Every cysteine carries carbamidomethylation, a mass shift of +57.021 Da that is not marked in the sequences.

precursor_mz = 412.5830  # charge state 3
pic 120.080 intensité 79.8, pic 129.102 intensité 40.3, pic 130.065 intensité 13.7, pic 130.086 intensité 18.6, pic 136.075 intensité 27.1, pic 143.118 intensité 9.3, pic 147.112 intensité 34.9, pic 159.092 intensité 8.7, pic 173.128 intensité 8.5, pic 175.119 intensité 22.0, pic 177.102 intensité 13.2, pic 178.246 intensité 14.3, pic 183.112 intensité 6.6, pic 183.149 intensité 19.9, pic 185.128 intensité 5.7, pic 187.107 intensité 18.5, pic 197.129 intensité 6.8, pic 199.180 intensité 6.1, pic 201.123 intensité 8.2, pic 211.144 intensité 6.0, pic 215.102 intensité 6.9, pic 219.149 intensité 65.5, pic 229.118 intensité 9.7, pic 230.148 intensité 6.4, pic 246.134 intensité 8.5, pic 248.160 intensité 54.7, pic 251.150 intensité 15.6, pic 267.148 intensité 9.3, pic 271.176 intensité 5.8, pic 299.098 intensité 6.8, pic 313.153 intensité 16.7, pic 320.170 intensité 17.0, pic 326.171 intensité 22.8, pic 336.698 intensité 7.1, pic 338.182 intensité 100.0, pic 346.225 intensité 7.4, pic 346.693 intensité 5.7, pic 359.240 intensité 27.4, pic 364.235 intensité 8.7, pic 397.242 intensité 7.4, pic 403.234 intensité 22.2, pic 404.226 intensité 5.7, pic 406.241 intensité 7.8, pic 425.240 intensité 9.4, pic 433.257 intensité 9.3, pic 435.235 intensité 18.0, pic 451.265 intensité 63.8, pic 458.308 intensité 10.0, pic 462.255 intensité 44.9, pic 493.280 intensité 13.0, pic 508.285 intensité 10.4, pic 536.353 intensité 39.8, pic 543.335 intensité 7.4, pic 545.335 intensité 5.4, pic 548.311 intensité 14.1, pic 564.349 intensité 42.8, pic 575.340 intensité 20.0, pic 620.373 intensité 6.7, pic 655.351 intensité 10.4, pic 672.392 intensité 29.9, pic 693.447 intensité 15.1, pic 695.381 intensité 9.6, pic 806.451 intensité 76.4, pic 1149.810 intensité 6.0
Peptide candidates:
* SLHILPLDVTK (prob. 0.99)
Mods: none
Elemental formula: C57H98N14O16
Precursor error: -1.1 ppm
Cleavages seen: 8 of 10
Source protein: Short-chain dehydrogenase (g.27318, A0A1B6F671)
Residues: 54-64
Precursor neutral mass: 1234.727 Da
Labelled peaks:
129.10,y1-H2O
130.09,y1-NH3
147.11,y1
173.13,a2
183.11,b2-H2O
201.12,b2
230.15,y2-H2O
248.16,y2
320.17,b3-H2O
326.17,internal PLD
336.70,y6^2+
338.18,b3
364.24,internal LHI
425.24,internal PLDV
433.26,b4-H2O
451.27,b4
462.26,y4
536.35,a5
564.35,b5
575.34,y5
672.39,y6

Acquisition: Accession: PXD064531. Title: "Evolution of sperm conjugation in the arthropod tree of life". The sample: organism: Cuerna striata; material: spermatostyles (pooled from several males); extract: SDS-PAGE gel slice, in-gel tryptic digest; fraction: gel slice 4. The proteins underwent trypsin digestion. The instrument used was Orbitrap Fusion Lumos.